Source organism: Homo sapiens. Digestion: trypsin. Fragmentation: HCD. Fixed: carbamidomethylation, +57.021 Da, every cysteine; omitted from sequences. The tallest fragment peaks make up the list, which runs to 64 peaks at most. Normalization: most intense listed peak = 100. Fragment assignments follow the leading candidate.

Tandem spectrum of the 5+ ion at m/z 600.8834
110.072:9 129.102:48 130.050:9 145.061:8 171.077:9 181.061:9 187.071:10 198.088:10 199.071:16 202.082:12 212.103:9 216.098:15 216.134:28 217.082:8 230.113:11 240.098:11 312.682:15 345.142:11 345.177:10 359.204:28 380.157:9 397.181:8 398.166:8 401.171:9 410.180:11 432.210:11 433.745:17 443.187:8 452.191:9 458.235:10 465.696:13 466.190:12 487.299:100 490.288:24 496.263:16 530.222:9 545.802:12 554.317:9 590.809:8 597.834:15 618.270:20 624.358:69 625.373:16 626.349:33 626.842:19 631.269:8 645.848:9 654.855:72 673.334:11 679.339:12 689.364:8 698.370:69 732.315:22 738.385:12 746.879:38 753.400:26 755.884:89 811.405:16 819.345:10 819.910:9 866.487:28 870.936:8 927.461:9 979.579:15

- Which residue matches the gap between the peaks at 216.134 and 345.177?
  Gap of 129.043 observed, consistent with residue mass 129.043 for glutamate (E).

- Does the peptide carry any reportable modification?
  No, there is none to report.

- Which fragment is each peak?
  487.299 y4
624.358 y5 +H
312.682 y5++
753.400 y6 +E
866.487 y7 +L
433.745 y7++
490.288 y8++ +L
554.317 y9++ +Q
597.834 y10++ +S
626.349 y11++ +G
654.855 y12++ +G
698.370 y13++ +S
755.884 y14++ +D
819.910 y15++ +Q
927.461 y17++ +NT
216.134 b2 +SK
345.177 b3 +E
432.210 b4 +S
618.270 b6 +GE
732.315 b7 +N
819.345 b8 +S
410.180 b8++
631.269 b12++
129.102 y1-H2O
545.802 y9-NH3++
645.848 y12-H2O++
689.364 y13-H2O++
746.879 y14-H2O++
811.405 y15-NH3++
401.171 b8-H2O++
465.696 b9-H2O++
466.190 b9-NH3++
145.061 SG internal
187.071 GE internal
198.088 NT-H2O internal
199.071 ES-H2O internal
202.082 NS internal
212.103 TQ-H2O internal
216.098 NT internal
217.082 ES internal
230.113 TQ internal
345.142 SEQ internal
443.187 EQAN internal
110.072 immonium H

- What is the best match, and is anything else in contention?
  SKESGENSEQANTQDSGGSQLLEHPSRK (99%)